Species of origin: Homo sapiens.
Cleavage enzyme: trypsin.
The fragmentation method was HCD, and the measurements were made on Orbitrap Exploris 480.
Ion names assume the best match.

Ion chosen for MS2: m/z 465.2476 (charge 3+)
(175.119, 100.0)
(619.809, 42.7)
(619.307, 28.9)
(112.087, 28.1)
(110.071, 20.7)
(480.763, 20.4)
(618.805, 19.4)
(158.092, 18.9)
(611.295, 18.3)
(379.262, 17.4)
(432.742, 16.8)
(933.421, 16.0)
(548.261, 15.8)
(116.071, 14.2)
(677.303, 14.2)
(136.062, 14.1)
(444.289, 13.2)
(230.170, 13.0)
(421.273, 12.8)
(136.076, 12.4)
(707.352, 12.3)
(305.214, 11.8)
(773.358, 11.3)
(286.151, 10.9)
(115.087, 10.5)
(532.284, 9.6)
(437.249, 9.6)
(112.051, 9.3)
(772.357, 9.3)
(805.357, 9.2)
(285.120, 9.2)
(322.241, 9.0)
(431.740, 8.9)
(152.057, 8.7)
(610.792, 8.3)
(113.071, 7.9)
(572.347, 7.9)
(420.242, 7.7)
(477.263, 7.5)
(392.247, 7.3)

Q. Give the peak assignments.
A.
m/z 112.087: imm(R-NH3)
m/z 158.092: y1-NH3
m/z 175.119: y1
m/z 286.151: y2-NH3
m/z 305.214: cleaved tag
m/z 480.763: b5^2+
m/z 548.261: y4
m/z 572.347: b2-NH3
m/z 677.303: y5
m/z 805.357: y6
m/z 933.421: y7

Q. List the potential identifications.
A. [+304.2071]-RQQENMQR
Reliability: 0.99

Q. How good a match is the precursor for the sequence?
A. Computed m/z 465.2478, giving -0.5 ppm error.

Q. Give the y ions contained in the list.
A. y1, y4, y5, y6 and y7.

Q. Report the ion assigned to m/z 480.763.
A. m/z 480.763, ion b5^2+, the first 5 residues (RQQEN), charge 2+.

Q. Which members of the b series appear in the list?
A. b5.